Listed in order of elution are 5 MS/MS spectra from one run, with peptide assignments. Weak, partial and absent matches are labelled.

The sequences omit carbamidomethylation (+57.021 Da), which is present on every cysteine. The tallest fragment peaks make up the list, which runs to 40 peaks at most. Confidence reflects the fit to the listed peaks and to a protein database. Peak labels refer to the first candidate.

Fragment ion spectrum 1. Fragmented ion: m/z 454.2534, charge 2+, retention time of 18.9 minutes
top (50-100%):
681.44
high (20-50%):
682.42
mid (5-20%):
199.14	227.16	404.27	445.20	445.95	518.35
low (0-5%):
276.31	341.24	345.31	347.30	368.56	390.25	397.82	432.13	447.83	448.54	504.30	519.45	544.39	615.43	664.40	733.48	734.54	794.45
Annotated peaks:
- y2 +TR, 276.31
- y3 +A, 347.30
- y4 +G, 404.27
- y5 +N, 518.35
- y6 +Y, 681.44
- y6(2+), 341.24
- y7 +L, 794.45
- b2 +LL, 227.16
- b3 +Y, 390.25
- b4 +N, 504.30
- b7 +GAT, 733.48
- y6-17, 664.40
- a2, 199.14
- parent-18(2+), 445.20
- y5 M+1, 519.45
- y6 M+1, 682.42
Possible identities:
* LLYNGATR	99%
Modified residues: none
Formula: C40H66N12O12
Theoretical neutral mass: 906.4923 Da
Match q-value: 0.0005
Neutral mass: 906.492 Da

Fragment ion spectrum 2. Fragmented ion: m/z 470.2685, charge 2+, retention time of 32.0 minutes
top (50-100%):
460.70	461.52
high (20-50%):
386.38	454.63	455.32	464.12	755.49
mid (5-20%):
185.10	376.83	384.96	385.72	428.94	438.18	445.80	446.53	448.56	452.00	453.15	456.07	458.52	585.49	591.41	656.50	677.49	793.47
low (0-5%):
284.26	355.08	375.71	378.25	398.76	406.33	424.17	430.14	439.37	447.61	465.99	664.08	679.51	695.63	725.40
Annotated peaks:
- y3 +YQK, 438.18
- y4 +F, 585.49
- y5 +A, 656.50
- y6 +V, 755.49
- y6(2+), 378.25
- b2 +AL, 185.10
- b3 +V, 284.26
- b7, 793.47
Possible identities:
* ALVAFYQK	85%
Modified residues: none
Formula: C46H70N10O11
Theoretical neutral mass: 938.5226 Da
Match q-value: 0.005
Neutral mass: 938.522 Da

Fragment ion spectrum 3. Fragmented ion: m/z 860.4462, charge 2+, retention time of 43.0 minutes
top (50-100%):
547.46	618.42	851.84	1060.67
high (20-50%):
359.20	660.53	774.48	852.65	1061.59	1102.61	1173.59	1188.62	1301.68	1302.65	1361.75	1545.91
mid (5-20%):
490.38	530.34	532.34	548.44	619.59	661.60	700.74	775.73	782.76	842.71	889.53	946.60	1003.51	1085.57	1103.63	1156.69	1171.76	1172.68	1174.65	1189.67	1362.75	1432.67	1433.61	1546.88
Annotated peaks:
- y3 +ALR, 359.20
- y4 +M, 490.38
- y5 +G, 547.46
- y6 +A, 618.42
- y8 +GV, 774.48
- y9 +D, 889.53
- y11 +GN, 1060.67
- y12 +Q, 1188.62
- y13 +L, 1301.68
- y15(2+) +YV, 782.76
- b5, 532.34
- b6 +Q, 660.53
- b9 +GND, 946.60
- b11 +GV, 1102.61
- b12 +A, 1173.59
- b14 +GM, 1361.75
- b15 +A, 1432.67
- b16 +L, 1545.91
- y5-17, 530.34
- y12-17, 1171.76
- b11-17, 1085.57
- b12-17, 1156.69
- y10 or b10, 1003.51
- parent-18(2+), 851.84
- y5 M+1, 548.44
- y6 M+1, 619.59
- b6 M+1, 661.60
- y11 M+1, 1061.59
- b11 M+1, 1103.63
- y12-17 M+1, 1172.68
- b12 M+1, 1174.65
- y12 M+1, 1189.67
- y13 M+1, 1302.65
- b14 M+1, 1362.75
- b15 M+1, 1433.61
- b16 M+1, 1546.88
Possible identities:
* VGYVLQGNDGVAGMALR	99%
Modified residues: none
Formula: C74H122N22O23S
Theoretical neutral mass: 1718.8774 Da
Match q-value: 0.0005
Neutral mass: 1718.878 Da

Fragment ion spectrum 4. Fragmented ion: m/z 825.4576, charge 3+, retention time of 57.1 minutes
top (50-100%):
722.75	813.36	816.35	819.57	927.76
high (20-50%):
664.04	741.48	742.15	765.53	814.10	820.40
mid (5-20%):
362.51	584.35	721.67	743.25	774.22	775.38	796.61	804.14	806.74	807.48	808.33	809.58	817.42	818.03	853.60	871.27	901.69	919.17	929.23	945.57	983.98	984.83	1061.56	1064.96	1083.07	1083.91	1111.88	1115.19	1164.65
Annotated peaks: no ion series assigned
Possible identities: unknown
Neutral mass: 2473.351 Da

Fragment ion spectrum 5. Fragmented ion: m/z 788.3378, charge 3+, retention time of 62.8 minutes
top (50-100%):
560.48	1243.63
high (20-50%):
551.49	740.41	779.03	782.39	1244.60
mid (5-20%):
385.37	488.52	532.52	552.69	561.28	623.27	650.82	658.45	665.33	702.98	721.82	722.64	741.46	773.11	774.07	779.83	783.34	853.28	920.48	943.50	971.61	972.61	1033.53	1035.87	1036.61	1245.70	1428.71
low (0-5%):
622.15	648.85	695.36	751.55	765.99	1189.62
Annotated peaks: no ion series assigned
Possible identities: no confident match
Neutral mass: 2361.992 Da

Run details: The proteins had been digested by trypsin. The peptides were measured on LTQ Orbitrap. Low-resolution MS/MS; allow 0.5 m/z on fragment masses.